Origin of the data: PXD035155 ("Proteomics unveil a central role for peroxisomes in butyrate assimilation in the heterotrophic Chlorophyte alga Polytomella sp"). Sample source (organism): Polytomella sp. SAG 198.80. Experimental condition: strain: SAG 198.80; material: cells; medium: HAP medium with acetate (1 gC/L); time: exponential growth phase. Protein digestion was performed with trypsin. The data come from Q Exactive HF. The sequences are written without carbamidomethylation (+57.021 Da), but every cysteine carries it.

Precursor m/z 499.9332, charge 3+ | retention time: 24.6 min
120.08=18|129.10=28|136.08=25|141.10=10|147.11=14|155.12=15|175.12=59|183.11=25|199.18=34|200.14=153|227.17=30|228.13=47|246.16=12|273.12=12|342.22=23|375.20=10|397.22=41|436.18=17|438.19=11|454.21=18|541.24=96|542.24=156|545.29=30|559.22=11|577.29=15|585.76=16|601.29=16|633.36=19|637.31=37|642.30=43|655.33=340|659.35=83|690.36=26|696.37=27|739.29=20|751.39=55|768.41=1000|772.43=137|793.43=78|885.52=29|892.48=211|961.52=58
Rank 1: IM(+15.99)YLPAPGDHVLR, probability 90%
Mods: oxidation on M2
Error: -2.1 ppm
Bonds covered: 4 of 12
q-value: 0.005
Protein match: BCS1 N-terminal domain-containing protein (PPAR00522_LOCUS8688, A0A7S0YIH0)
Position in protein: 132-144
Observed mass: 1496.778 Da
Order taken from the database: I1-L4, P5-A6, G8-L12
Explained peaks:
imm Y: 136.08
y1: 175.12
y7(2+): 397.22
y6: 696.37
y7: 793.43
y9: 961.52